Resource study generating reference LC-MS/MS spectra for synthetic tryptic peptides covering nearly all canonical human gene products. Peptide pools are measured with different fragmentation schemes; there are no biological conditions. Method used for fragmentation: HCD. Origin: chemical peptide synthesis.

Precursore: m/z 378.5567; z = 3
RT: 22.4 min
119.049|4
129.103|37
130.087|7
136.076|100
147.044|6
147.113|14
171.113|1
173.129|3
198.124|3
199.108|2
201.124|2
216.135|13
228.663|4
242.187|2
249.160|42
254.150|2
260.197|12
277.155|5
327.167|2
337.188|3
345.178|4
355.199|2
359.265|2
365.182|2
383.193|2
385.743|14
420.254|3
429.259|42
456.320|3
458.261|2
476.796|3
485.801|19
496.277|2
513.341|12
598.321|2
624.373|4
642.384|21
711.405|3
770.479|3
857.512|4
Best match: YLSKEGPVLK [almost certain, 99%]
Modified residues: none; Chemical formula: C53H88N12O15; Precursor error: -0.8 ppm; Bond coverage: 9 of 9
Peak assignments:
- 129.103: y1-H2O
- 130.087: y1-NH3
- 136.076: immonium Y
- 147.113: y1
- 173.129: int LS-CO
- 198.124: int SK-H2O
- 201.124: int LS
- 216.135: int SK
- 228.663: y4++
- 242.187: y2-H2O
- 249.160: a2
- 254.150: int GPV
- 260.197: y2
- 277.155: b2
- 327.167: int SKE-H2O
- 345.178: int SKE
- 359.265: y3
- 383.193: int EGPV
- 385.743: y7++
- 420.254: y8-H2O++
- 429.259: y8++
- 456.320: y4
- 458.261: int LSKE
- 476.796: y9-H2O++
- 485.801: y9++
- 513.341: y5
- 624.373: y6-H2O
- 642.384: y6
- 770.479: y7
- 857.512: y8